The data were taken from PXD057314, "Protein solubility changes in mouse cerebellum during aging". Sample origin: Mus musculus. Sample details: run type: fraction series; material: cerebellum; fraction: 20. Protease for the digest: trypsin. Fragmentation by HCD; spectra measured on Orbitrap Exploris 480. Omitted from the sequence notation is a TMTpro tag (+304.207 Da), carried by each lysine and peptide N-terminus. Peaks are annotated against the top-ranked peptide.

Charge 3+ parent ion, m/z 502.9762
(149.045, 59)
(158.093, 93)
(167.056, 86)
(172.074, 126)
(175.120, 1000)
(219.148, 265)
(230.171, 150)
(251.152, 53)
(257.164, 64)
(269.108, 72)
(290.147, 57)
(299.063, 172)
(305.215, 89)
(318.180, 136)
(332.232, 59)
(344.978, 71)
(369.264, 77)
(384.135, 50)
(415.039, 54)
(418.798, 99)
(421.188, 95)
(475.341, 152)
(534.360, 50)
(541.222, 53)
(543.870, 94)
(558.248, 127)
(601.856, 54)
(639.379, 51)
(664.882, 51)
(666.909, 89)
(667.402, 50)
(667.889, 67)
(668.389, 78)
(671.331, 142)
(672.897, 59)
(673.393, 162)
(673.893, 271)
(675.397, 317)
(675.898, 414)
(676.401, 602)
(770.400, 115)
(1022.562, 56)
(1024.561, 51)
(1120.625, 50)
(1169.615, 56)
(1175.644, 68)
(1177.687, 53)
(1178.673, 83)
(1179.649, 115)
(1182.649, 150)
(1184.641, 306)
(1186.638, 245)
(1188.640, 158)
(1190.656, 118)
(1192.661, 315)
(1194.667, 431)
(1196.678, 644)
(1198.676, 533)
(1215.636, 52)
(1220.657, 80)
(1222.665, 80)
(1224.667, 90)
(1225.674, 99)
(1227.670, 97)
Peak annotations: 175.120 -> y1 +R, 290.147 -> y2 +D, 421.188 -> y3 +M, 558.248 -> y4 +H, 671.331 -> y5 +L, 770.400 -> y6 +V, 369.264 -> b1 2+ +K, 418.798 -> b2 2+ +V, 475.341 -> b3 2+ +L, 543.870 -> b4 2+ +H, 666.909 -> b6 2+ +MD, 158.093 -> y1-NH3, 541.222 -> y4-NH3, 384.135 -> int HMD, 305.215 -> whole tag
Shortlist: {"KVLHMDR": 0.99}
Formula: C54[13C]14H117N15[15N]4O16S
Theoretical neutral mass: 1505.8997 Da
Error: +4.7 ppm
Species: Mus musculus
Residues the ladder does not order: none